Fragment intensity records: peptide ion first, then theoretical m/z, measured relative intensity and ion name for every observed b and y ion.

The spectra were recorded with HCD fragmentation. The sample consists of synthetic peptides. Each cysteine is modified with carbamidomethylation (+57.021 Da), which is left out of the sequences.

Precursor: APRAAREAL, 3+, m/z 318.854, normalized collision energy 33
132.102 / 0.23 <y_1>
203.139 / 0.04 <y_2>
312.190 / 0.47 <b_6 2+>
325.198 / 0.04 <b_3>
332.182 / 0.05 <y_3>
376.712 / 0.54 <b_7 2+>
393.733 / 0.12 <y_7 2+>
396.235 / 0.06 <b_4>
412.230 / 0.06 <b_8 2+>
442.259 / 1.00 <y_8 2+>
559.320 / 0.09 <y_5>
630.357 / 0.31 <y_6>
752.416 / 0.05 <b_7>

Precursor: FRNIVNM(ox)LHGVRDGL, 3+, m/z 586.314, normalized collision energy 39
132.102 / 0.07 <y_1>
189.123 / 0.02 <y_2>
266.156 / 0.04 <b_4 2+>
304.177 / 0.06 <b_2>
315.690 / 0.03 <b_5 2+>
372.711 / 0.07 <b_6 2+>
377.204 / 0.45 <y_7 2+>
418.220 / 0.16 <b_3>
433.746 / 0.02 <y_8 2+>
446.229 / 0.07 <b_7 2+>
460.251 / 0.07 <y_4>
507.263 / 0.01 <y_9 2+>
531.304 / 0.34 <b_4>
559.320 / 0.14 <y_5>
564.285 / 0.02 <y_10 2+>
616.341 / 1.00 <y_6>
630.372 / 0.27 <b_5>
727.383 / 0.03 <y_13 2+>
727.396 / 0.03 <b_12 2+>
744.415 / 0.52 <b_6>
753.400 / 0.72 <y_7>
866.484 / 0.12 <y_8>
891.451 / 0.10 <b_7>
1004.535 / 0.03 <b_8>

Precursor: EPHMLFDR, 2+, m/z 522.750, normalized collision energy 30
175.119 / 0.21 <y_1>
227.103 / 0.01 <b_2>
290.146 / 0.04 <y_2>
364.162 / 0.03 <b_3>
409.703 / 1.00 <y_6 2+>
437.214 / 0.20 <y_3>
458.229 / 0.17 <y_7 2+>
495.202 / 0.01 <b_4>
550.298 / 0.45 <y_4>
681.339 / 0.55 <y_5>
818.398 / 0.22 <y_6>
870.381 / 0.01 <b_7>

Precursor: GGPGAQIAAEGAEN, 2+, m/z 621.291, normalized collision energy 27
133.061 / 1.00 <y_1>
212.103 / 0.04 <b_3>
262.103 / 0.29 <y_2>
269.124 / 0.04 <b_4>
333.140 / 0.05 <y_3>
340.162 / 0.21 <b_5>
390.162 / 0.15 <y_4>
468.220 / 0.19 <b_6>
519.205 / 0.20 <y_5>
581.304 / 0.33 <b_7>
590.242 / 0.24 <y_6>
652.341 / 0.22 <b_8>
661.279 / 0.25 <y_7>
723.378 / 0.17 <b_9>
774.363 / 0.07 <y_8>
852.421 / 0.19 <b_10>
902.421 / 0.03 <y_9>
909.442 / 0.17 <b_11>
980.480 / 0.25 <b_12>
1109.522 / 0.30 <b_13>

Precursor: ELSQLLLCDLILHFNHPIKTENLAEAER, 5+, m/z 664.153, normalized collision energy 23
175.119 / 0.05 <y_1>
188.103 / 0.01 <y_3 2+>
243.134 / 0.27 <b_2>
288.143 / 0.04 <y_5 2+>
330.166 / 0.04 <b_3>
375.199 / 0.09 <y_3>
457.581 / 0.07 <y_12 3+>
458.225 / 0.04 <b_4>
503.267 / 0.02 <y_13 3+>
504.241 / 0.30 <y_4>
541.281 / 0.02 <y_14 3+>
571.309 / 0.11 <b_5>
575.278 / 0.31 <y_5>
580.799 / 0.04 <y_10 2+>
590.304 / 0.02 <y_15 3+>
635.990 / 0.25 <y_16 3+>
673.685 / 0.31 <y_17 3+>
684.393 / 0.10 <b_6>
685.867 / 0.20 <y_12 2+>
688.362 / 0.46 <y_6>
711.380 / 0.40 <y_18 3+>
749.074 / 0.22 <y_19 3+>
754.397 / 0.03 <y_13 2+>
762.421 / 0.02 <b_19 3+>
787.417 / 0.48 <y_20 3+>
802.405 / 0.04 <y_7>
811.418 / 0.04 <y_14 2+>
840.760 / 1.00 <y_21 3+>
878.455 / 0.71 <y_22 3+>
884.952 / 0.05 <y_15 2+>
916.150 / 0.26 <y_23 3+>
953.482 / 0.06 <y_16 2+>
953.844 / 0.28 <y_24 3+>
974.011 / 0.02 <b_16 2+>
1010.024 / 0.06 <y_17 2+>
1032.496 / 0.02 <y_9>
1066.566 / 0.03 <y_18 2+>
1072.534 / 0.03 <b_9>
1160.591 / 0.01 <y_10>

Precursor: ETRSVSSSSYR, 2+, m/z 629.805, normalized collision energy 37
175.119 / 0.67 <y_1>
338.182 / 0.07 <y_2>
387.199 / 0.12 <b_3>
425.214 / 0.06 <y_3>
474.231 / 0.07 <b_4>
512.246 / 0.10 <y_4>
565.283 / 0.07 <y_10 2+>
573.299 / 0.15 <b_5>
599.278 / 0.22 <y_5>
660.331 / 0.09 <b_6>
686.310 / 0.65 <y_6>
747.363 / 0.08 <b_7>
785.379 / 0.31 <y_7>
834.395 / 0.13 <b_8>
872.411 / 1.00 <y_8>
921.427 / 0.35 <b_9>
1084.491 / 0.12 <b_10>

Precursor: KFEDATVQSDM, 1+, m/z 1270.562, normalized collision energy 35
150.058 / 0.07 <y_1>
265.085 / 0.07 <y_2>
276.171 / 0.23 <b_2>
352.117 / 0.04 <y_3>
405.213 / 0.58 <b_3>
480.176 / 0.21 <y_4>
520.240 / 0.86 <b_4>
579.244 / 0.06 <y_5>
591.277 / 0.67 <b_5>
680.292 / 0.03 <y_6>
692.325 / 0.77 <b_6>
751.329 / 0.04 <y_7>
791.393 / 1.00 <b_7>
919.452 / 0.39 <b_8>
1006.484 / 0.21 <b_9>
1121.511 / 0.24 <b_10>